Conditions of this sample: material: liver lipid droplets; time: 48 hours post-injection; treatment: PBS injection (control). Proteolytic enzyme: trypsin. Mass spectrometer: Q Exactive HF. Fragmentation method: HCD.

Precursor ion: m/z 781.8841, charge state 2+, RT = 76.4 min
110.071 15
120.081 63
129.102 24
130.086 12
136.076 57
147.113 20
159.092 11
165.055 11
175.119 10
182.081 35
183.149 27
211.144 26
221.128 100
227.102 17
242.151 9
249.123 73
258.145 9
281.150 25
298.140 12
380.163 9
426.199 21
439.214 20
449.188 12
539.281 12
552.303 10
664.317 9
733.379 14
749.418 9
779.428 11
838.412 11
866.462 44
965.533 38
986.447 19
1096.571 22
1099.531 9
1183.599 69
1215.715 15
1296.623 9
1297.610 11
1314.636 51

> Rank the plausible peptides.
TFMSMVSNLLYEK
Match confidence: 0.99

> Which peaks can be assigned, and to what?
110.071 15 n/a
120.081 63 immonium F
129.102 24 y1-H2O
130.086 12 y1-NH3
136.076 57 immonium Y
147.113 20 y1
159.092 11 n/a
165.055 11 n/a
175.119 10 n/a
182.081 35 n/a
183.149 27 n/a
211.144 26 n/a
221.128 100 a2
227.102 17 n/a
242.151 9 n/a
249.123 73 b2
258.145 9 y2-H2O
281.150 25 n/a
298.140 12 n/a
380.163 9 b3
426.199 21 n/a
439.214 20 y3
449.188 12 b4-H2O
539.281 12 n/a
552.303 10 y4
664.317 9 n/a
733.379 14 n/a
749.418 9 n/a
779.428 11 y6
838.412 11 n/a
866.462 44 y7
965.533 38 y8
986.447 19 n/a
1096.571 22 y9
1099.531 9 n/a
1183.599 69 y10
1215.715 15 n/a
1296.623 9 y11-H2O
1297.610 11 y11-NH3
1314.636 51 y11

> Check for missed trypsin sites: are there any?
None were missed.

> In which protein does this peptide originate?
Proteasome subunit beta (SMAX5B_001912, A0A2U9BQ08), residues 86 to 98; number of other genes with the same peptide: 2.